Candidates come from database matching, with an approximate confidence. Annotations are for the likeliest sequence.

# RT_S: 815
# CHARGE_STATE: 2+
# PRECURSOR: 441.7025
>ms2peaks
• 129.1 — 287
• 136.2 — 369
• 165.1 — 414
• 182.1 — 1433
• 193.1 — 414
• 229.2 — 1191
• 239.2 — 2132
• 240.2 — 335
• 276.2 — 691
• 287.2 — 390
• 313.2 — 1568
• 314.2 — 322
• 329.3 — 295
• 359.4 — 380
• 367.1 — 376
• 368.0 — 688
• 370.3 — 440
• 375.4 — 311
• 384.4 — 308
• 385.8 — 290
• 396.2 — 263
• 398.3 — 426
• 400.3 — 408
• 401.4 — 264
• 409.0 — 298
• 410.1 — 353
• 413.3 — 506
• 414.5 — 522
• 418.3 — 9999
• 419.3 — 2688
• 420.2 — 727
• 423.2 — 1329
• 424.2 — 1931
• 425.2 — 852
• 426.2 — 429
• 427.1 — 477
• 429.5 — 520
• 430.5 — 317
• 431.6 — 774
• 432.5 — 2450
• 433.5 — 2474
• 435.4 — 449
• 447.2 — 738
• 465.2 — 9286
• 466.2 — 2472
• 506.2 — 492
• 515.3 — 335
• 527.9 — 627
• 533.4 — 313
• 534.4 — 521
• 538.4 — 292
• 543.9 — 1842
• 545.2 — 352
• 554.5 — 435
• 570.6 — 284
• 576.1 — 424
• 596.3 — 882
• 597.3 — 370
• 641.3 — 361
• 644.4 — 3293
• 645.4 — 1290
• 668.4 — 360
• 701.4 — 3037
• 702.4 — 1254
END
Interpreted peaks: 418.3 [b4], 465.2 [y4], 644.4 [b6], 701.4 [b7], 419.3 [b4 M+1], 466.2 [y4 M+1], 239.2 [y2], 182.1 [y1], 645.4 [b6 M+1], 702.4 [b7 M+1], 596.3 [y5], 447.2 [y4-H2O], 400.3 [b4-H2O], 287.2 [b3], 597.3 [y5 M+1], 136.2 [Imm-Y], 515.3 [b5]
Best candidate: KSAMPEGY 0.99
Modified residues: none
Monoisotopic mass: 881.3953 Da
Precursor mass error: -5.5 ppm
Explained intensity: 57%
Cleavages seen: 5 of 7
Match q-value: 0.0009
Measured neutral mass: 881.390 Da
Stretches of unproven order: K1-A3

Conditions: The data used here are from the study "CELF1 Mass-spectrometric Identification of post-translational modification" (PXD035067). Species of origin: Homo sapiens. Recorded for this sample: strain: MCF-10A; material: cells, GFP-CELF1 immunoprecipitate gel band; genotype: overexpression of GFP-tagged wild-type CELF1; extract: chymotrypsin digest. Proteolysis was carried out with chymotrypsin. Fragmentation: CID; instrument: Orbitrap Fusion Lumos. Fragment tolerance: 0.5 m/z.